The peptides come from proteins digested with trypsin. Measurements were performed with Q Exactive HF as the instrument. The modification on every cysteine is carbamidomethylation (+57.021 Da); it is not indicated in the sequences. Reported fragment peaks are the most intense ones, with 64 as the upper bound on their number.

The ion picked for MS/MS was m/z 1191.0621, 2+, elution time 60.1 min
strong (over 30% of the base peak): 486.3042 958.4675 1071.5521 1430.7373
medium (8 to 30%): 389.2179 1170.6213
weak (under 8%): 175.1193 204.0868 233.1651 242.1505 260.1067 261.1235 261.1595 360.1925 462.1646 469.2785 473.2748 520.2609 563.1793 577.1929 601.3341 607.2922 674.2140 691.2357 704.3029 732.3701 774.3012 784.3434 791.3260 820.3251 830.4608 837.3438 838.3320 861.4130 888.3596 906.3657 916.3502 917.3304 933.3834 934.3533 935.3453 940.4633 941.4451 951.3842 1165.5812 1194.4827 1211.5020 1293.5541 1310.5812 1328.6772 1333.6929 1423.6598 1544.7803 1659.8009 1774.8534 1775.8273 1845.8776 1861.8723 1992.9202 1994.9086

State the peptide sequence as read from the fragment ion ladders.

The precursor's neutral mass is 2380.110 Da, given m/z 1191.0621 and charge 2+.

y series from the C-terminal end, starting value H2O + H+ (19.018):
y1 175.1193: +156.1015 = R
y 486.3042: +311.1849 = a gap, not read here
y 601.3341: +115.0299 = D
y 732.3701: +131.0360 = M
y 861.4130: +129.0429 = E
y 958.4675: +97.0545 = P
y 1071.5521: +113.0846 = L/I
y 1170.6213: +99.0692 = V
y 1333.6929: +163.0716 = Y
y 1430.7373: +97.0444 = P
y 1544.7803: +114.0430 = N
y 1659.8009: +115.0206 = D
y 1861.8723: +202.0714 = perhaps A + M, or D + S (order unknown)
y 1992.9202: +131.0479 = M
Between the last y ion and the whole peptide (MH+): 388.20 = a gap, not read here

Here is the b series, read from the N-terminus and starting from a proton (1.007):
b2 261.1595: +260.1522 = perhaps F + L/I (order unknown)
b3 389.2179: +128.0584 = Q
b4 520.2609: +131.0430 = M
b5 607.2922: +87.0313 = S
b7 837.3438: +230.0516 = a mass that would fit D + D
b8 951.3842: +114.0404 = N
b10 1211.5020: +260.1178 = perhaps L/I + M(+15.99), or P + Y (order unknown)
b11 1310.5812: +99.0792 = V
b12 1423.6598: +113.0786 = L/I

Joining the ladders at b 607.2922 and y 1659.8009: 115.03 = D

Partial sequence: [gap 260.1522]QMSDDNPYVLPEMD[gap 311.1849]R. Each L may be isoleucine.

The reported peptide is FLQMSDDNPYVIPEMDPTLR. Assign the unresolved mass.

260.1522: FL, 260.152 by calculation
311.1849: PTL, 311.185 by calculation
Calculated mass 2380.108 Da; observed 2380.110 Da.

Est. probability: 99%
Fragment matches: 958.4675 = y8+ | 486.3042 = y4+ | 1071.5521 = y9+ | 1430.7373 = y12+ | 389.2179 = b3+ | 1170.6213 = y10+ | 1861.8723 = y16+ | 1544.7803 = y13+ | 175.1193 = y1+ | 1333.6929 = y11+ | 934.3533 = b8-NH3+ | 233.1651 = a2+ | 732.3701 = y6+ | 951.3842 = b8+ | 1310.5812 = b11+ | 1774.8534 = y15+ | 601.3341 = y5+ | 261.1595 = b2+ | 1659.8009 = y14+ | 1992.9202 = y17+ | 360.1925 = internal PYV | 837.3438 = b7+ | 1194.4827 = b10-NH3+ | 520.2609 = b4+ | 1211.5020 = b10+ | 1293.5541 = b11-NH3+ | 242.1505 = internal LQ | 469.2785 = y4-NH3+ | 933.3834 = b8-H2O+ | 861.4130 = y7+ | 941.4451 = y8-NH3+ | 607.2922 = b5+ | 261.1235 = internal PY | 940.4633 = y8-H2O+ | 462.1646 = internal QMSD | 1423.6598 = b12+ | 820.3251 = b7-NH3+ | 704.3029 = b6-H2O+ | 260.1067 = internal QM | 473.2748 = internal PYVI